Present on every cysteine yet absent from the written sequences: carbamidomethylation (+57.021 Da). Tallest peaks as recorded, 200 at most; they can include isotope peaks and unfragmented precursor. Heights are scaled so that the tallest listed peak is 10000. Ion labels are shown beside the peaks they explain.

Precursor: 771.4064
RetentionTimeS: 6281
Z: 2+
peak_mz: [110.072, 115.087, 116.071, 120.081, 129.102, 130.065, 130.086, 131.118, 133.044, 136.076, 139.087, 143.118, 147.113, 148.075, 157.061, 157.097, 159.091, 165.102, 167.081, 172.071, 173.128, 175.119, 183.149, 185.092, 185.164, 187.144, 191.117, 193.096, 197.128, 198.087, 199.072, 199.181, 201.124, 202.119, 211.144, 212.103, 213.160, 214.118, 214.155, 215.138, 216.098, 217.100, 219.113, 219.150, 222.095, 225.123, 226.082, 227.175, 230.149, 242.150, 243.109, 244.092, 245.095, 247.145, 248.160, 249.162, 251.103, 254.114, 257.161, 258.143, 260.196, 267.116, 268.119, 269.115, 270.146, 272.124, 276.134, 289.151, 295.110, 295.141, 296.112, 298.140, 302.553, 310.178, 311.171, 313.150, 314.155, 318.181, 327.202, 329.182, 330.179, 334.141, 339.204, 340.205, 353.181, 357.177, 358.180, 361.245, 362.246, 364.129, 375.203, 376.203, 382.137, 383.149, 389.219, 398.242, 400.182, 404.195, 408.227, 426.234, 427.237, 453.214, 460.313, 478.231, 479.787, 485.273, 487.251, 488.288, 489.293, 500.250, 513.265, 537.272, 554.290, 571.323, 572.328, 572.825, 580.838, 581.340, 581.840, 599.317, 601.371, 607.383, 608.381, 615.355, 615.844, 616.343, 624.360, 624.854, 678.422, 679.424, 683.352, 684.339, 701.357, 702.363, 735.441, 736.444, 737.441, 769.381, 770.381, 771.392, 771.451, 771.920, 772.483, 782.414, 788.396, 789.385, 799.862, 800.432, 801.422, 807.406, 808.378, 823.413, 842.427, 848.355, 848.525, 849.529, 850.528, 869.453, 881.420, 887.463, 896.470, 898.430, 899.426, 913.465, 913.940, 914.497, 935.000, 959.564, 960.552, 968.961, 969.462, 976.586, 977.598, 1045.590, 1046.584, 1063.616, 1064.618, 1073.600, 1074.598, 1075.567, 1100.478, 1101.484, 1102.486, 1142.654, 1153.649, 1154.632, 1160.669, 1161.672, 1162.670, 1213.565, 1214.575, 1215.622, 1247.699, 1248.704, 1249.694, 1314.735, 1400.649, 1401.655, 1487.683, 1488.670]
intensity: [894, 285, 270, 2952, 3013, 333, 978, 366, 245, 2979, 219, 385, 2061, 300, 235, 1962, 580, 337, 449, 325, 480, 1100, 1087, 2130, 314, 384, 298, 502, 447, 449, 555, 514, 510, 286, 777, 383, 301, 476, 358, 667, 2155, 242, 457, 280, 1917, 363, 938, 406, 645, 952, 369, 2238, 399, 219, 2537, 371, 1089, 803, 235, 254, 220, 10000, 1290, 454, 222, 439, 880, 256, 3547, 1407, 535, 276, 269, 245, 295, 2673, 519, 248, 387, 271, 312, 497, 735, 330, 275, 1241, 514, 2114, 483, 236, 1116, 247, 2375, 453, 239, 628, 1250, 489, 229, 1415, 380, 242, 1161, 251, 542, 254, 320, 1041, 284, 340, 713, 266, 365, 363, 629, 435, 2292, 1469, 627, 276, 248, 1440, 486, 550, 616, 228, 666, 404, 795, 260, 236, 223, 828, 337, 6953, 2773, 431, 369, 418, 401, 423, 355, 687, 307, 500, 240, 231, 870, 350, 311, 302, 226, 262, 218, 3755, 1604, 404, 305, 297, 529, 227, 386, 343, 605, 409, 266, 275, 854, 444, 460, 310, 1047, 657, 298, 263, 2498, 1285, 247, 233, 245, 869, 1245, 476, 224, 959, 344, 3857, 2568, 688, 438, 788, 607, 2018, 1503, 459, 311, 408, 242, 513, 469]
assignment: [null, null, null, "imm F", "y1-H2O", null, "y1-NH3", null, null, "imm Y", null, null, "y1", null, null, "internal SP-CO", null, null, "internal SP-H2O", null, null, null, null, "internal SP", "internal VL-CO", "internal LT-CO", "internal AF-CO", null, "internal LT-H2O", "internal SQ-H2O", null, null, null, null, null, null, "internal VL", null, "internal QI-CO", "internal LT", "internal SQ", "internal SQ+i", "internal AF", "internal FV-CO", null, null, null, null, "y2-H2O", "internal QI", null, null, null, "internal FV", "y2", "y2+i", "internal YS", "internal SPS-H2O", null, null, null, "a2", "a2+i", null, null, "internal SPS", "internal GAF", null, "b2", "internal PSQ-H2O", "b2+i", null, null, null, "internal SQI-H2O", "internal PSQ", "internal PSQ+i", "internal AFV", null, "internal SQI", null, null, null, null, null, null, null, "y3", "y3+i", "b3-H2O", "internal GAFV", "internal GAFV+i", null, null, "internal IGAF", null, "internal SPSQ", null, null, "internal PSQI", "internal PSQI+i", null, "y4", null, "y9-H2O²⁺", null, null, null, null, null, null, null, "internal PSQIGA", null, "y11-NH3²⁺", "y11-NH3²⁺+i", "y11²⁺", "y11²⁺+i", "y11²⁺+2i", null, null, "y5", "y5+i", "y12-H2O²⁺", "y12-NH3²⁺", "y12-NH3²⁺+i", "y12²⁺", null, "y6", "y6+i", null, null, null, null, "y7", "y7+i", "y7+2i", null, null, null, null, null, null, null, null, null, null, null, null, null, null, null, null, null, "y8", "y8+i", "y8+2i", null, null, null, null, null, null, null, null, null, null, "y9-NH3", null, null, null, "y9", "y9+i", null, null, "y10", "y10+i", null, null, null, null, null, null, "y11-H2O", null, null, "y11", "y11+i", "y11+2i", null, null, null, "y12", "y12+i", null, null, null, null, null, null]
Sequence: MYSPSQIGAFVLTK (confident)
Mods: none | Formula: C71H112N16O20S | Calculated mass: 1540.7960 Da | Precursor mass error: +1.5 ppm | Bonds covered: 12 of 13 | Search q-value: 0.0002 | Species: Tenebrio molitor | Neutral mass: 1540.798 Da
Probably co-isolated: NELQPLQSWLSDESTKYDR [z=3] - 175.12 y1, 244.09 b2, 357.18 b3, 769.38 y6, 898.43 y7, 1213.57 y10

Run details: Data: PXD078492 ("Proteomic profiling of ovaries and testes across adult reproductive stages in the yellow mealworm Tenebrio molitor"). Sample: Tenebrio molitor. Sample details: material: ovary; time: 1 days post-eclosion. The peptides come from proteins digested with trypsin. The fragmentation method was HCD, and the measurements were made on Q Exactive HF.